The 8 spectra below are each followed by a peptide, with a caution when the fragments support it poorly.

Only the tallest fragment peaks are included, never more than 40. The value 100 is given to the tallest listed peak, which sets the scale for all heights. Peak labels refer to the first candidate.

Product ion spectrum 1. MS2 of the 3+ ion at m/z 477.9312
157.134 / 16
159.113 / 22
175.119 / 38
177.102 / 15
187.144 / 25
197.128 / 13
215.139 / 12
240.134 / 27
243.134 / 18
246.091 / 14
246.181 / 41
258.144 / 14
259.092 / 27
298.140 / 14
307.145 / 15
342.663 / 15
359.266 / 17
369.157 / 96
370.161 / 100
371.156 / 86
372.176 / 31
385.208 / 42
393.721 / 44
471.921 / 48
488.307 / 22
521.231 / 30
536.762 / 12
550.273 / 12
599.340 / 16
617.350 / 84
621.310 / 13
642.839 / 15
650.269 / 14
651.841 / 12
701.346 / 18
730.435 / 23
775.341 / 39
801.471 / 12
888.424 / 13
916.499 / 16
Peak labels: y(4) = 488.307; y(6) +NK = 730.435; b(6) = 701.346; b(11) 2+ = 642.839; b(6)-NH3 2+ = 342.663; prec-NH3 3+ = 471.921
Ranking:
1. ISEQDKNKILDK at M+1	long shot, 15%
2. LEESADNILSIVK at M+1	long shot, 10%

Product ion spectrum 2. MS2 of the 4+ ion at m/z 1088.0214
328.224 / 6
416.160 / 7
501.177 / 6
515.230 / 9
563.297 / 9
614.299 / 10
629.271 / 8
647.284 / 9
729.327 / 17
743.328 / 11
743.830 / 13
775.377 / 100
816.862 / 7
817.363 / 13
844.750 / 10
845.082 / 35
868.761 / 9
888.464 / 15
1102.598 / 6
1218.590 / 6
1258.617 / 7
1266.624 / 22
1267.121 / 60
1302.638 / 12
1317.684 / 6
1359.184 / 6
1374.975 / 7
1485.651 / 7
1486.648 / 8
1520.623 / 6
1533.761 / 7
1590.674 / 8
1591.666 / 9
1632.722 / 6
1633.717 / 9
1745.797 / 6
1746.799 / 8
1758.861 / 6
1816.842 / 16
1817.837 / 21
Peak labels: y(4) = 563.297; y(6) +PD = 775.377; y(7) +I = 888.464; y(9) +TL = 1102.598; y(11) +SQ = 1317.684; y(13) +TN(deam) = 1533.761; y(22) 2+ = 1218.590; y(23) 2+ +P = 1267.121; y(23) 3+ = 845.082; y(24) 2+ +A = 1302.638; y(24) 3+ = 868.761; y(25) 2+ +L = 1359.184; y(36) 3+ = 1374.975; b(3) +LIT = 328.224; b(12) = 1485.651; b(12) 2+ = 743.328; b(13) +F = 1632.722; b(13) 2+ = 816.862; b(14) +L = 1745.797; b(15) +A = 1816.842; y(23)-NH3 2+ = 1258.617; internal-PGTC(cam) = 416.160; internal-PDC(cam)Q = 501.177; internal-PGTC(cam)V = 515.230; internal-PGTC(cam)VV = 614.299; internal-PDC(cam)QK = 629.271; b(12) 2+ M+1 = 743.830; b(13) 2+ M+1 = 817.363; b(12) M+1 = 1486.648; b(13) M+1 = 1633.717; b(14) M+1 = 1746.799; b(15) M+1 = 1817.837
Ranking:
1. LITEENEEEHNFFLAPGTC(cam)VVDTGITN(deam)SQTLIPDC(cam)QKK	very likely, 85%

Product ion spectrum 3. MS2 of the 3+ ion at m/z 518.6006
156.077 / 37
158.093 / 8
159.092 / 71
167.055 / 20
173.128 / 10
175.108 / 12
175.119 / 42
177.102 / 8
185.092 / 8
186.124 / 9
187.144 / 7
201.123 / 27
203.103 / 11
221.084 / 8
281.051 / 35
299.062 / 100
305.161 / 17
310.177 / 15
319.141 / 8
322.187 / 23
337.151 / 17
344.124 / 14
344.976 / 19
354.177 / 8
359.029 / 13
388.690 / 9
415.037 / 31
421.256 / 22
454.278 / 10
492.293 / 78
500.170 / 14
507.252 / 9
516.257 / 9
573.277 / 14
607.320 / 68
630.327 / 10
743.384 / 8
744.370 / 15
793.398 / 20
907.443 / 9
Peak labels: y(1) +R = 175.119; y(2) +F = 322.187; y(3) +V = 421.256; y(4) +A = 492.293; y(5) +D = 607.320; y(6) +W = 793.398; y(7) +N = 907.443; y(2)-NH3 = 305.161; y(6)-NH3 2+ = 388.690; b(3)-NH3 = 354.177; b(3)-H2O 2+ = 177.102; b(4)-H2O = 516.257; b(5)-NH3 = 630.327; b(6)-H2O = 743.384; b(6)-NH3 = 744.370; a(2) = 158.093; W immonium = 159.092
Ranking:
1. QGK(cam)YLNWDAVFR	likely, 65%
2. (cam)-QGKYLNWDAVFR	long shot, 10%

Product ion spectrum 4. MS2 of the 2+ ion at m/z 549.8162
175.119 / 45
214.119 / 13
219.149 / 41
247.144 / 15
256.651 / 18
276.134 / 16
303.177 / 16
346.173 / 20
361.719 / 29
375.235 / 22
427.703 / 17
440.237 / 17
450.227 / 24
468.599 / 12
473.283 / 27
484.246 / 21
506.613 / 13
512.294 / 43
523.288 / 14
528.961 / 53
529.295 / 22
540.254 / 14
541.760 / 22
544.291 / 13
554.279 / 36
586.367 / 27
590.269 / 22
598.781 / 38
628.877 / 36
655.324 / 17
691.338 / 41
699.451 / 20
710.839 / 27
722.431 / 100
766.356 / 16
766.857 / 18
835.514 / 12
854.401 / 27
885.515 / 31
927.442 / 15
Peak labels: y(1) +R = 175.119; y(2) +Q = 303.177; y(4) +AV = 473.283; y(5) +I = 586.367; y(6) +L = 699.451; y(8) +GE = 885.515; b(2) +VN = 214.119
Ranking:
1. VNGELIAVQR	near certain, 99%

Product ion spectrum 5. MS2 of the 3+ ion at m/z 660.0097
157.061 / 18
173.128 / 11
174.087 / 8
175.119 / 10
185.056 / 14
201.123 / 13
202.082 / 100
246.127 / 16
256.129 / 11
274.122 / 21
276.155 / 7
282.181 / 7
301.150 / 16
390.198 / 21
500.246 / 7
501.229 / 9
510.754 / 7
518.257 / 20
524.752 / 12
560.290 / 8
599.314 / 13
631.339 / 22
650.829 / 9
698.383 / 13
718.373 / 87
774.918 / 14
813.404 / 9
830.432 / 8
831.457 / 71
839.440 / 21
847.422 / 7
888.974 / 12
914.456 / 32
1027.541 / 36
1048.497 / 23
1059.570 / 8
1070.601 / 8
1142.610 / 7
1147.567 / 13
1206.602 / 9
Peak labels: y(2) +EK = 276.155; y(3) +N = 390.198; y(4) +Q = 518.257; y(5) +L = 631.339; y(6) +S = 718.373; y(7) +I = 831.457; y(9) +EV = 1059.570; y(10) +M(ox) = 1206.602; y(13) 2+ +TLK = 774.918; y(14) 2+ +E = 839.440; y(15) 2+ +V = 888.974; b(2) +SN = 202.082; b(3) +V = 301.150; b(9) = 1048.497; b(9) 2+ = 524.752; b(10) +V = 1147.567; y(4)-H2O = 500.246; y(4)-NH3 = 501.229; y(10)-CH4SO = 1142.610; y(14)-H2O 2+ = 830.432; b(2)-NH3 = 185.056; a(2) = 174.087; internal-IS-CO = 173.128; internal-IS = 201.123
Ranking:
1. SNVETLKM(ox)EVISLQNEK	near certain, 99%

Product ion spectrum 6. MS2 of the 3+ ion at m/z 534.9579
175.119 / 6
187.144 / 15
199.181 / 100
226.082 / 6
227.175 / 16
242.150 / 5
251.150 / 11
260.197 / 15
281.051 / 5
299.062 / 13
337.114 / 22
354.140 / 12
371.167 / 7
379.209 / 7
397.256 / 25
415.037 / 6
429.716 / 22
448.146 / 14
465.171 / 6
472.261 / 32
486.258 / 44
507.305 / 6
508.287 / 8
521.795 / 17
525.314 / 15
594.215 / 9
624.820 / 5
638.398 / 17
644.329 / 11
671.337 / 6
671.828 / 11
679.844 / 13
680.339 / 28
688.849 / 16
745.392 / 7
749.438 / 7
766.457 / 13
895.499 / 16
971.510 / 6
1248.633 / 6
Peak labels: y(2) +LK = 260.197; y(3) +H = 397.256; y(4) +Q = 525.314; y(5) +I = 638.398; y(6) +Q = 766.457; y(7) +E = 895.499; y(10) +D(-h2o)QQ = 1248.633; y(10) 2+ = 624.820; y(11) 2+ +Q = 688.849; y(12) 2+ +I = 745.392; b(2) +LI = 227.175; y(4)-H2O = 507.305; y(4)-NH3 = 508.287; y(6)-NH3 = 749.438; y(11)-H2O 2+ = 679.844; y(11)-NH3 2+ = 680.339; a(2) = 199.181; internal-QD(-h2o) = 226.082; internal-IQ = 242.150; internal-HL = 251.150; internal-QD(-h2o)Q = 354.140; internal-IQH = 379.209
Ranking:
1. LIQD(-h2o)QQEQIQHLK	very likely, 85%

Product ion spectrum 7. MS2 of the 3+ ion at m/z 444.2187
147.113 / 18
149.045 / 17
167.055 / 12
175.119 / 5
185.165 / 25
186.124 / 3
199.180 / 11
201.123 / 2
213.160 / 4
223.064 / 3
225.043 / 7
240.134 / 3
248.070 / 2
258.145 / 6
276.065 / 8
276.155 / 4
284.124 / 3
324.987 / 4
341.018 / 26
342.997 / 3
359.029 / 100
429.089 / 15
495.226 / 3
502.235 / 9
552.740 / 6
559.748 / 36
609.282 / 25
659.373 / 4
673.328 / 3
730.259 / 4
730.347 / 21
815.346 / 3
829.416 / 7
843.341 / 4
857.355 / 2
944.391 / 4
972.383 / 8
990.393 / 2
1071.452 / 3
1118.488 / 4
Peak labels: y(1) +R = 175.119; y(6) = 673.328; y(7) +G = 730.347; y(8) +V = 829.416; y(9) 2+ +C(cam) = 495.226; y(10) 2+ +D = 552.740; y(11) 2+ +I = 609.282; b(4) = 502.235; a(2) = 199.180
Ranking:
1. IIDC(cam)VGSD(-h2o)GKER	long shot, 35%
2. IIDC(cam)VGSDGKE(-h2o)R	long shot, 30%
3. IIDC(cam)VGS(-h2o)DGKER	long shot, 25%

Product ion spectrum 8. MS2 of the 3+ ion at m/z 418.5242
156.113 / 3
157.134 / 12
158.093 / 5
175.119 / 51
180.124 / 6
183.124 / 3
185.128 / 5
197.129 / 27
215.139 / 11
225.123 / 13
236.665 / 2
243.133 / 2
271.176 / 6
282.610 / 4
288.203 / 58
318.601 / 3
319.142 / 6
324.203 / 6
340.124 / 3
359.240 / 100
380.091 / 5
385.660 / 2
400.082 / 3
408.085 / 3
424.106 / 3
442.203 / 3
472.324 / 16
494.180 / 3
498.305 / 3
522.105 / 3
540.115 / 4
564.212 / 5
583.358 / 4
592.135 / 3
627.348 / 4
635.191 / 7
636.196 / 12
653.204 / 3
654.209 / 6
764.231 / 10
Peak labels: y(1) +R = 175.119; y(2) +L = 288.203; y(3) +A = 359.240; y(3) 2+ = 180.124; y(4) +L = 472.324; y(4) 2+ = 236.665; b(2) +EL = 243.133; b(5) +ELD(fe) = 653.204; y(1)-NH3 = 158.093; y(2)-NH3 = 271.176; y(5)-H2O = 583.358; b(2)-H2O = 225.123; b(5)-H2O = 635.191; b(6)-H2O = 764.231; a(2) = 215.139; internal-LA-CO = 157.134; internal-LA = 185.128; internal-ELD(fe)E = 540.115
Ranking:
1. ELELDELALR + an iron(III) ion in place of three protons (+52.911 Da) (site open)	very likely, 85%

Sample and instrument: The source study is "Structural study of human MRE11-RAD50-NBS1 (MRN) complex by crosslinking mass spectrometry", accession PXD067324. Sample species: Homo sapiens. The proteins had been digested by trypsin. The experiment used Orbitrap Exploris 480 as its mass spectrometer. Peaks come from MaxQuant's processed lists, in which most multiply charged fragments are given as 1+.